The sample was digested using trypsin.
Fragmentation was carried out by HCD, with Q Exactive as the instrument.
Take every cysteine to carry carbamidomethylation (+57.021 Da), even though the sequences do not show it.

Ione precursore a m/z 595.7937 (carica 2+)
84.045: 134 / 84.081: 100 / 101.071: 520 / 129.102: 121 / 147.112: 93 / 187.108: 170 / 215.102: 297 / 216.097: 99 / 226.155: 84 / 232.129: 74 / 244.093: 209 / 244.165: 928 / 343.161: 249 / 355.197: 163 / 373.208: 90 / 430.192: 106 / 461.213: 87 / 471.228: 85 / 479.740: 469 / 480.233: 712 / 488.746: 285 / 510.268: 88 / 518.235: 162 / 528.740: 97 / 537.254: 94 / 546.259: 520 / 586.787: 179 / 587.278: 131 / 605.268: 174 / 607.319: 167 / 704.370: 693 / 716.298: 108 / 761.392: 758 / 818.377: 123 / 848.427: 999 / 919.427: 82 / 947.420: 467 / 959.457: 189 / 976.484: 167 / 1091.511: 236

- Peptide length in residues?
  A total of 11 residues.

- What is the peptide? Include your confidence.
  VDQSGPPHEPK
Match confidence: secure, 99%

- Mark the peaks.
    147.112 y1
  244.165 y2
  373.208 y3
  510.268 y4
  607.319 y5
  704.370 y6
  761.392 y7
  848.427 y8
  976.484 y9
  488.746 y9^2
  1091.511 y10
  546.259 y10^2
  215.102 b2
  343.161 b3
  430.192 b4
  818.377 b8
  947.420 b9
  129.102 y1-H2O
  226.155 y2-H2O
  355.197 y3-H2O
  959.457 y9-NH3
  479.740 y9-H2O^2
  480.233 y9-NH3^2
  537.254 y10-H2O^2
  187.108 a2
  919.427 a9
  586.787 precursor-H2O^2
  587.278 precursor-NH3^2
  216.097 int QS
  244.093 int DQ
  461.213 int PPHE
  84.045 E-H2O immonium
  84.081 K-NH3 immonium
  101.071 Q immonium

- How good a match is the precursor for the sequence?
  Error +0.1 ppm vs. calculated m/z 595.7937.

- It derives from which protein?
  Double-stranded RNA-specific adenosine deaminase (ADAR, P55265), residues 747 to 757.

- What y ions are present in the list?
  y1, y2, y3, y4, y5, y6, y7, y8, y9 and y10.

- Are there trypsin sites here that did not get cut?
  Missed sites: 0.